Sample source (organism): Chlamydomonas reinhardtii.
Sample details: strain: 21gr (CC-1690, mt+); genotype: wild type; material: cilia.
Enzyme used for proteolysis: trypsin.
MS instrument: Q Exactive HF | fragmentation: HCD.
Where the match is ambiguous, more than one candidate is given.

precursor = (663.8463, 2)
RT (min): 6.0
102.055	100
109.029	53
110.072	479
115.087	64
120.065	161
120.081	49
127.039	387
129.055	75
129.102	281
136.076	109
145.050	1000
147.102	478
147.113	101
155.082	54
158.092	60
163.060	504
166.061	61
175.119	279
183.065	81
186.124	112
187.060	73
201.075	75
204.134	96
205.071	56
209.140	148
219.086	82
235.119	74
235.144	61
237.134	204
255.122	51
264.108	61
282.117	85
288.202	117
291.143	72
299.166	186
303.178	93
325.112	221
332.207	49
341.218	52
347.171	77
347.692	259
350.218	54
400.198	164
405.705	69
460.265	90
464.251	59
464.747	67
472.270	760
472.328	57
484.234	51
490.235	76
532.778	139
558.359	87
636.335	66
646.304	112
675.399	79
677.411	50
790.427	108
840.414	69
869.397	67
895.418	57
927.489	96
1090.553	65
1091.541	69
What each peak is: 110.072 is imm H; 136.076 is imm Y; 158.092 is y1-NH3; 175.119 is y1; 235.144 is a2; 288.202 is y2; 400.198 is b3; 464.251 is y7^2+; 532.778 is y8^2+; 675.399 is y5; 790.427 is y6; 927.489 is y7
Plausible peptides:
#1 YVHHDHLHLR: probable, 90%
PTMs: none
Elemental formula: C60H87N21O14
Calculated monoisotopic mass: 1325.6741 Da
Bonds covered: 6 of 9
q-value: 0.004
Observed mass: 1325.678 Da
Order taken from the database: Y1-V2, H6-H8